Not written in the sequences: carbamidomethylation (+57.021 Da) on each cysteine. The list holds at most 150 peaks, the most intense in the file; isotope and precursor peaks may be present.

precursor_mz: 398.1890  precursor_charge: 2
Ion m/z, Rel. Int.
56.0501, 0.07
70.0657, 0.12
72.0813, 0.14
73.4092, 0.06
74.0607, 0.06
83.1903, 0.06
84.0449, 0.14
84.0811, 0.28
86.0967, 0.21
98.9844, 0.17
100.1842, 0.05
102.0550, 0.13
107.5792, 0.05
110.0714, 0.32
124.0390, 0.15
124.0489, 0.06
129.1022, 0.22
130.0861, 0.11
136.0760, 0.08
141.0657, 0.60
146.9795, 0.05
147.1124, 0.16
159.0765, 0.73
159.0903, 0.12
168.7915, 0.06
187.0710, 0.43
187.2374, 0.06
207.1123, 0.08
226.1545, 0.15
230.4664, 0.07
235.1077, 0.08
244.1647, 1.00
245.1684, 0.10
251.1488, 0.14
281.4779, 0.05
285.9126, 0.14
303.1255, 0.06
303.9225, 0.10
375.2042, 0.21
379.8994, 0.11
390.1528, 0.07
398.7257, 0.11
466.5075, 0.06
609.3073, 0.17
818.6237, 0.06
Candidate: GEAYMPK (confidence 0.99)
Modifications: none | Chemical formula: C35H54N8O11S | Mass error: +0.2 ppm | Matched intensity: 56% | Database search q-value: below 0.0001 | Protein: DNA ligase (ligA, A0ABN3Z7M8) | Location: 169-175 | Precursor neutral mass: 794.363 Da | Residues the ladder does not order: G1-E2, A3-Y4
Fragment ions: 244.1647 y2, 159.0765 a2, 187.0710 b2, 84.0811 immonium K-NH3, 129.1022 y1-H2O, 375.2042 y3, 609.3073 y5, 147.1124 y1, 226.1545 y2-H2O, 84.0449 immonium E-H2O, 102.0550 immonium E, 70.0657 immonium P, 130.0861 y1-NH3, 245.1684 y2 iso1, 235.1077 internal AY, 207.1123 internal AY-CO, 136.0760 immonium Y

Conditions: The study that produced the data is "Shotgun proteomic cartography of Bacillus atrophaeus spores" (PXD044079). Taxon: Bacillus atrophaeus ATCC 9372. Experimental condition: strain: ATCC 9372; material: spores; extract: SDS-PAGE single band, trypsin digest. Proteins were proteolysed with trypsin. Acquisition was done on Q Exactive HF.